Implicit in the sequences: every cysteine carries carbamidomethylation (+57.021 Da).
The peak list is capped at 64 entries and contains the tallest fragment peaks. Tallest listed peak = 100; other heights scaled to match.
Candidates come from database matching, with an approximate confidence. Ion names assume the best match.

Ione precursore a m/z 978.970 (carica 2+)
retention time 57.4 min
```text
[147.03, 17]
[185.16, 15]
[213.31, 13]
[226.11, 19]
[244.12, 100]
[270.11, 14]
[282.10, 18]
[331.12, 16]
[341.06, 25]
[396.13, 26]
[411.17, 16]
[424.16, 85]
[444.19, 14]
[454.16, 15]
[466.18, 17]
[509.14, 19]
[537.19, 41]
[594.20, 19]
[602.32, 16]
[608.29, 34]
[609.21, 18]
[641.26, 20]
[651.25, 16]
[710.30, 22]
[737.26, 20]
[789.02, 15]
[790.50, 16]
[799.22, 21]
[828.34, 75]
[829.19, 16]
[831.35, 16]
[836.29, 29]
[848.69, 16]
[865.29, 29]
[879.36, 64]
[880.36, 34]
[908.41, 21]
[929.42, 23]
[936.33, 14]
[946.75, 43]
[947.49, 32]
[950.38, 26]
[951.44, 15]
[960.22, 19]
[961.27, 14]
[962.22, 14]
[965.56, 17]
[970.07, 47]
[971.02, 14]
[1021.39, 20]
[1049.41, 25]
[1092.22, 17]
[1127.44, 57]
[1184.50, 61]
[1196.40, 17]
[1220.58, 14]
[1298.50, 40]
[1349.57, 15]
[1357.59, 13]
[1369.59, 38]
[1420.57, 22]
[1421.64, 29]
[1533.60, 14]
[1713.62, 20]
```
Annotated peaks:
| m/z | ion |
|---|---|
| 147.03 | y(1) |
| 226.11 | y(2)-H2O |
| 244.12 | y(2) |
| 270.11 | b(3)-NH3 |
| 396.13 | a(4) |
| 424.16 | b(4) |
| 444.19 | y(4) |
| 509.14 | a(5) |
| 537.19 | b(5) |
| 608.29 | b(6) |
| 609.21 | b(6) M+1 |
| 737.26 | b(7) |
| 865.29 | b(8) |
| 908.41 | y(8) |
| 936.33 | b(9) |
| 970.07 | precursor-H2O^2 |
| 1021.39 | y(9) |
| 1049.41 | b(10) |
| 1196.40 | b(11) |
| 1220.58 | y(11) |
| 1349.57 | y(12) |
| 1420.57 | y(13) |
| 1533.60 | y(14) |
| 1713.62 | b(16) |
Suggested sequence: DNGHIAEQAIM[Oxidation]TTDTVPK
ID confidence: 0.99
PTMs: oxidation on M11
Molecular formula: C81H133N23O31S
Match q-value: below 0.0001
Protein match: Arginine biosynthesis bifunctional protein ArgJ (argJ, D6GTX8)
Taxon: Filifactor alocis
Precursor neutral mass: 1955.925 Da
Residues the ladder does not order: D1-H4, T12-D14, T15-V16

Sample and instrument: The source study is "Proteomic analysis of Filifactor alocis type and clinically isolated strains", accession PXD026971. The sample derives from Filifactor alocis. Sample conditions: material: cells; medium: fastidious anaerobe agar; time: 3 days; extract: tryptic digest (PreOmics iST). The protease used was trypsin. Fragment spectra were generated by HCD and measured on Orbitrap Fusion. Expect fragment mass errors of up to 0.5 m/z.